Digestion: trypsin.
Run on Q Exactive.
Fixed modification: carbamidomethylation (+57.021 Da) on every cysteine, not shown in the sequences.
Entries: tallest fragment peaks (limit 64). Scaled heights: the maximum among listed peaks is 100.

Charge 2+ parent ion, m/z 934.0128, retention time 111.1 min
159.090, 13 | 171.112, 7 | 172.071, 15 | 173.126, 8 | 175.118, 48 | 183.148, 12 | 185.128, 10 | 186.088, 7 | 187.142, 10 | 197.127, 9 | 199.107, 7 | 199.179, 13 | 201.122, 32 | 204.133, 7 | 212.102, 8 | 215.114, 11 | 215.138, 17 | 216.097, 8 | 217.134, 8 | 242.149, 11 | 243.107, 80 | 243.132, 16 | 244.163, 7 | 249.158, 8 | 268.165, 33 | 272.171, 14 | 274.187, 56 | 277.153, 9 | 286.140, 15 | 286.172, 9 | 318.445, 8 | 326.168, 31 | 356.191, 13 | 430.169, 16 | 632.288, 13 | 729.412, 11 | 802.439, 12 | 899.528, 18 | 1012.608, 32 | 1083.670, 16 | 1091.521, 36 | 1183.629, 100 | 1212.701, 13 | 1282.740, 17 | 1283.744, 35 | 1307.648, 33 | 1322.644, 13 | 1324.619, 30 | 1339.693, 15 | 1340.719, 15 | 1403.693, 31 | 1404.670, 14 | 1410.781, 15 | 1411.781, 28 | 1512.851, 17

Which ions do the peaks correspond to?
y1 +R (175.118) | y2 +V (274.187) | y8 (899.528) | y9 +L (1012.608) | y12 +AQA (1282.740) | b2 +NG (172.071) | b3 +A (243.107) | b4 +I (356.191) | a3 (215.114) | internal GAI (242.149) | internal AIT-H2O (268.165) | internal AIT (286.172)

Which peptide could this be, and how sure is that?
NGAITQAQALGLQVLDVR (confidence 90%)

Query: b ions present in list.
b2, b3 and b4.

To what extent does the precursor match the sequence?
Using the theoretical m/z of 934.0234, one obtains an error of -11.4 ppm.